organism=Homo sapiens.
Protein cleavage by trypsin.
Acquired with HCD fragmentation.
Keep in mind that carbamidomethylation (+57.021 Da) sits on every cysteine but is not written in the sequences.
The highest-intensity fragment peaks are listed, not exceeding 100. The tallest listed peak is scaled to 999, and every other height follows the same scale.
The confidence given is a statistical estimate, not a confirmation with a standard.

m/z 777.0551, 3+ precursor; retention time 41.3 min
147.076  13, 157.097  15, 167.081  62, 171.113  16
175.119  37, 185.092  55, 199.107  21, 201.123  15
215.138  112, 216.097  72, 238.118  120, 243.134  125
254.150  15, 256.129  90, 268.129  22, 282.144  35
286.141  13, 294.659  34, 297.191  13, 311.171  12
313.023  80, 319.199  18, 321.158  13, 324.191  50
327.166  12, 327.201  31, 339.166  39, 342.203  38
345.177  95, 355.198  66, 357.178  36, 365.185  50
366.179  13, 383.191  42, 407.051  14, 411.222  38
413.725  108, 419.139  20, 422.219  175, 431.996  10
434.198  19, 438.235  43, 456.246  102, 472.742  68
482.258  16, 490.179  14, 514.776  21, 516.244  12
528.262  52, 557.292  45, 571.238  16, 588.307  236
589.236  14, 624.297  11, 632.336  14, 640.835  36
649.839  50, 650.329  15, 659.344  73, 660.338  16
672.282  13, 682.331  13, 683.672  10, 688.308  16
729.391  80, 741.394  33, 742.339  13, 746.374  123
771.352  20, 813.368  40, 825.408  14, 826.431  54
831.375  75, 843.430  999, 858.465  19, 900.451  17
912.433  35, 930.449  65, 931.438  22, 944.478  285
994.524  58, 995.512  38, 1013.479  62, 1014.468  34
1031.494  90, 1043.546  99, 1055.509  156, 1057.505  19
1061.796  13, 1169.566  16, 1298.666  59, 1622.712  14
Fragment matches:
mz,ion
175.119,y1
588.307,y6
294.659,y6 2+
659.344,y7
746.374,y8
843.430,y9
422.219,y9 2+
944.478,y10
472.742,y10 2+
1043.546,y11
1298.666,y14
649.839,y14 2+
243.134,b2
342.203,b3
831.375,b8
930.449,b9
1031.494,b10
286.141,y6-NH3 2+
640.835,y14-H2O 2+
324.191,b3-H2O
411.222,b4-H2O
813.368,b8-H2O
912.433,b9-H2O
1013.479,b10-H2O
215.138,a2
157.097,internal PS-CO
167.081,internal PS-H2O
171.113,internal AV
185.092,internal PS
199.107,internal TP
201.123,internal VT
238.118,internal PSA-H2O
256.129,internal PSA
327.166,internal APSA
355.198,internal PSAV
357.178,internal TPSA
419.139,internal SSED
456.246,internal PSAVT
Candidate: EIVSSEDAVTPSAVTPSAPSASAR
Probability correct: 99%
Modified residues: none
Elemental formula: C97H161N27O39
Calculated mass: 2328.1445 Da
Precursor error: -0.4 ppm
Residues whose order the peaks leave open: E1-I2, S4-A8, P11-A13, P19-A23